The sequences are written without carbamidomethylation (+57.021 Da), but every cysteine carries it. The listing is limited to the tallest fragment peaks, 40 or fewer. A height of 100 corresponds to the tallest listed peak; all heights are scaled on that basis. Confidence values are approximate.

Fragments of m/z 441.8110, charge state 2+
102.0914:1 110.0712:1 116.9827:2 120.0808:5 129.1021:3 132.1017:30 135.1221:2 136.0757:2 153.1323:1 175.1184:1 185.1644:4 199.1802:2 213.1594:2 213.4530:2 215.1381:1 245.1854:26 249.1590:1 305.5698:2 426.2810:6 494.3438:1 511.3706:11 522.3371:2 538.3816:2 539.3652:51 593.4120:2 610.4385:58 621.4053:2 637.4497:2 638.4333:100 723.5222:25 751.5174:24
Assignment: RVLGLVLL (firm)
Elemental formula: C42H79N11O9
Error: +1.4 ppm
Explained intensity: 91%
Observed mass: 881.607 Da
Termini: one end was not made by the enzyme
Fragment matches: 132.1017 y1, 185.1644 int(VL-CO), 213.1594 int(VL), 245.1854 y2, 426.2810 b4, 511.3706 a5, 522.3371 b5-NH3, 539.3652 b5, 610.4385 a6, 621.4053 b6-NH3, 638.4333 b6, 723.5222 a7, 751.5174 b7

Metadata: The biological material was derived from Mus musculus. Digest: trypsin. Dissociation method: HCD.